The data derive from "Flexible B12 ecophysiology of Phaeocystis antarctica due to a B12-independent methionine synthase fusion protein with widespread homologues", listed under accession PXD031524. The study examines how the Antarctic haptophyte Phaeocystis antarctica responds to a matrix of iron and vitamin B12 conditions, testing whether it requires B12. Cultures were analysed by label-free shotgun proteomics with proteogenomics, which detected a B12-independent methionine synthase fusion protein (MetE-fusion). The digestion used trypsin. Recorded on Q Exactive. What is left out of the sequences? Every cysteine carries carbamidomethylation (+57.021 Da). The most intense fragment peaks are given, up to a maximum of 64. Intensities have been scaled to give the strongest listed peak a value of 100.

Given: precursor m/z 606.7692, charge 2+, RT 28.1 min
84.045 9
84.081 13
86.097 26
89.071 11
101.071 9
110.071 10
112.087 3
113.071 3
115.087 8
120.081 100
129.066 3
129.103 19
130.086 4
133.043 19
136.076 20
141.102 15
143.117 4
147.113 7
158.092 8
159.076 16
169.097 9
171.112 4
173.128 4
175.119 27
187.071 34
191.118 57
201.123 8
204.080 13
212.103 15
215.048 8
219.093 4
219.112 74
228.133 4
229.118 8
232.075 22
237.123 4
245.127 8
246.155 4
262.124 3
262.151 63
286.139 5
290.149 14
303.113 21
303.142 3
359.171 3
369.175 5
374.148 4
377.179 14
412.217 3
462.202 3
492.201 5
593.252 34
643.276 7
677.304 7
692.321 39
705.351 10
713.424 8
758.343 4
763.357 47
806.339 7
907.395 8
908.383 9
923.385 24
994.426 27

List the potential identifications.
FAACAVTDDSR
Probability correct: 99%
Next best: none found

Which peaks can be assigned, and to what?
175.12: y1 +R
262.15: y2 +S
377.18: y3 +D
492.20: y4 +D
593.25: y5 +T
692.32: y6 +V
763.36: y7 +A
923.39: y8 +C
462.20: y8++
994.43: y9 +A
219.11: b2 +FA
290.15: b3 +A
158.09: y1-NH3
245.13: y2-NH3
359.17: y3-H2O
191.12: a2
143.12: AV-CO internal
171.11: AV internal
173.13: VT-CO internal
201.12: VT internal
204.08: AC-CO internal
232.08: AC internal
303.11: AAC internal
374.15: AACA internal
112.09: R-NH3 immonium
120.08: F immonium
133.04: C(cam) immonium